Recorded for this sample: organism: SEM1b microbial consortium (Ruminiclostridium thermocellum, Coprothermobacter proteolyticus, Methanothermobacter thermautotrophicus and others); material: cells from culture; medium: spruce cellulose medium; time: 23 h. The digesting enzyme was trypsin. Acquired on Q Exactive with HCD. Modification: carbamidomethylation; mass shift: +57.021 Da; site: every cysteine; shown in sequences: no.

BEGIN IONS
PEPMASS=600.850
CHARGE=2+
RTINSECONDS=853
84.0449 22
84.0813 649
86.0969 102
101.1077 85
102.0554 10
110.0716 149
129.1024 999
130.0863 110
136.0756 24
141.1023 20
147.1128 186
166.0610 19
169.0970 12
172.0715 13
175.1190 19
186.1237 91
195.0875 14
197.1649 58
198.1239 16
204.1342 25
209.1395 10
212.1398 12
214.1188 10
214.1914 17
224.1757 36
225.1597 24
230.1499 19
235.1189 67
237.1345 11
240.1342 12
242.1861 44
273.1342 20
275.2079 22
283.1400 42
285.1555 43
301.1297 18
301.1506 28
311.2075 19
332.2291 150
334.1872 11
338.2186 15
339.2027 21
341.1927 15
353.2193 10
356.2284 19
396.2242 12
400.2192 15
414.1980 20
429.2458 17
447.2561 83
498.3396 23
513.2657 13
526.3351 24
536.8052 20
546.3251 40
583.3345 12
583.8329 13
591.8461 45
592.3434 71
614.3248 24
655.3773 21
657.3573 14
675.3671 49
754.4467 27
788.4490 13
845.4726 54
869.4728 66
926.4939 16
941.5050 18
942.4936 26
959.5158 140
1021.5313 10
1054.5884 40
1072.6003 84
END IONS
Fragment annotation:
129.1024 y1-H2O
84.0813 immonium K-NH3
147.1128 y1
332.2291 y3
959.5158 y9
130.0863 y1-NH3
86.0969 immonium L/I
101.1077 a1
1072.6003 y10
447.2561 y4
592.3434 precursor-NH3²⁺
869.4728 b8
845.4726 y8
675.3671 y6
591.8461 precursor-H2O²⁺
242.1861 b2
285.1555 internal LNG
546.3251 y5
1054.5884 b10
224.1757 b2-H2O
301.1506 internal DGK
754.4467 b7
942.4936 y9-NH3
225.1597 b2-NH3
526.3351 b5
498.3396 a5
84.0449 immonium E-H2O
275.2079 y2
339.2027 b3-NH3
655.3773 b6
414.1980 internal NGIE
536.8052 y10²⁺
356.2284 b3
941.5050 y9-H2O
429.2458 y4-H2O
214.1914 a2
926.4939 b9
338.2186 b3-H2O
400.2192 internal VDGK
657.3573 y6-H2O
788.4490 y7
396.2242 b4-NH3
102.0554 immonium E
Likeliest peptide: KLNGIEVDGKK
Estimated confidence: 99%
Alternatives: none
Molecular formula: C52H93N15O17
Theoretical neutral mass: 1199.6874 Da
Bonds covered: 10 of 10
Protein match: Extracellular solute-binding protein family 1 (Cthe_1020, A3DE73)
Location: 197-207
Organism: Acetivibrio thermocellus
Neutral mass: 1199.685 Da
Residues whose order the peaks leave open: none